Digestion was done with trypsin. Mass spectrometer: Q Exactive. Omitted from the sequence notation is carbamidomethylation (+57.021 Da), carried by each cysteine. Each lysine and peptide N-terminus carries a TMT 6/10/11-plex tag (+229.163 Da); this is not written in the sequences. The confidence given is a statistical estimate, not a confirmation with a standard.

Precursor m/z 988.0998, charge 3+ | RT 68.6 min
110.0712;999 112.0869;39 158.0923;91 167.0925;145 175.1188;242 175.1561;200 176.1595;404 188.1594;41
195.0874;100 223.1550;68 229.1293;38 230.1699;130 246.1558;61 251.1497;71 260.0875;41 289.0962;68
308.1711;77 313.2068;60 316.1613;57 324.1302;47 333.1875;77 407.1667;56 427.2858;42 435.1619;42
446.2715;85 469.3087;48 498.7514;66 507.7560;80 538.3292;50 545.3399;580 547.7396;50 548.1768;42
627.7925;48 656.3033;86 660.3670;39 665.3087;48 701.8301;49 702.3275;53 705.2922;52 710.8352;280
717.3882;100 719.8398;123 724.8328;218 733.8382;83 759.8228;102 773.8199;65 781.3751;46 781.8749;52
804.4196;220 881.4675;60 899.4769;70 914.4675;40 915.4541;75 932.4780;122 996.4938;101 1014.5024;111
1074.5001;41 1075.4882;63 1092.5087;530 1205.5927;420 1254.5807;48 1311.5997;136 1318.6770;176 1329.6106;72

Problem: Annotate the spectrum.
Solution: 175.1188: y1; 246.1558: y2; 333.1875: y3; 446.2715: y4; 545.3399: y5; 660.3670: y6; 717.3882: y7; 804.4196: y8; 932.4780: y9; 1092.5087: y10; 1205.5927: y11; 1318.6770: y12; 158.0923: y1-NH3; 229.1293: y2-NH3; 316.1613: y3-NH3; 914.4675: y9-H2O; 915.4541: y9-NH3; 1074.5001: y10-H2O; 1075.4882: y10-NH3; 469.3087: b2-H3PO4; 547.7396: b7-H3PO4^2+; 705.2922: b10-H3PO4^2+; 773.8199: b11-H3PO4^2+; 167.0925: internal-GH-CO; 195.0874: internal-GH; 223.1550: internal-HL-CO; 251.1497: internal-HL; 260.0875: internal-SGD; 289.0962: internal-CQ; 308.1711: internal-GHL; 324.1302: internal-EGH; 110.0712: imm H; 112.0869: imm R-NH3; 230.1699: tag ion

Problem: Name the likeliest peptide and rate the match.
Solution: {"T[+79.9663]RS[+79.9663]VEDDEEGHLICQSGDVLSAR": "99%"}